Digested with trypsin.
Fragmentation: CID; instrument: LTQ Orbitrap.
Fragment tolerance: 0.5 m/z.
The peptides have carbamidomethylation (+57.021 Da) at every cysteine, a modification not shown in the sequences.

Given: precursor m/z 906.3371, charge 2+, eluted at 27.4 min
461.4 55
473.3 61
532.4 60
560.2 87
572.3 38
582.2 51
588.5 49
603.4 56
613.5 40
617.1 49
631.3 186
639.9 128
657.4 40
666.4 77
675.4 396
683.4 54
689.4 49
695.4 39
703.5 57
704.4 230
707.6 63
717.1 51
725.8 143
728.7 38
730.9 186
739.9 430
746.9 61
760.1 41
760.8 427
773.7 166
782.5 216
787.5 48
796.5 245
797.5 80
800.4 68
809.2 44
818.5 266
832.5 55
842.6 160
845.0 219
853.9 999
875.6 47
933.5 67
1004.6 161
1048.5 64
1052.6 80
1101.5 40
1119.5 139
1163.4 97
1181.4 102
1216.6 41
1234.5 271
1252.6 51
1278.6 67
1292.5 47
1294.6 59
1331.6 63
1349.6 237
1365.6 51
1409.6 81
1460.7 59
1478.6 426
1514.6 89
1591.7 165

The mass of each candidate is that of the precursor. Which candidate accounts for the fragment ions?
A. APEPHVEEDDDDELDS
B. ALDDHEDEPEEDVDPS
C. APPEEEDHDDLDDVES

APEPHVEEDDDDELDS, labeled A. Matched b and y ions stand at 17 for A, 3 for B and 4 for C.

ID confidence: near certain
Peak identities: b5 (532.4), y5-H2O or b10^2 (560.2), a6 (603.4), b6 (631.3), b12^2 (675.4), b13^2 (739.9), b14^2 (796.5), b15-H2O^2 (845.0), b15^2 (853.9), b9 (1004.6), b10-H2O (1101.5), b10 (1119.5), y10-H2O (1163.4), y10 (1181.4), b11-H2O (1216.6), b11 (1234.5), b12-H2O (1331.6), b12 (1349.6), b13-H2O (1460.7), b13 (1478.6), y13 (1514.6), b14 (1591.7)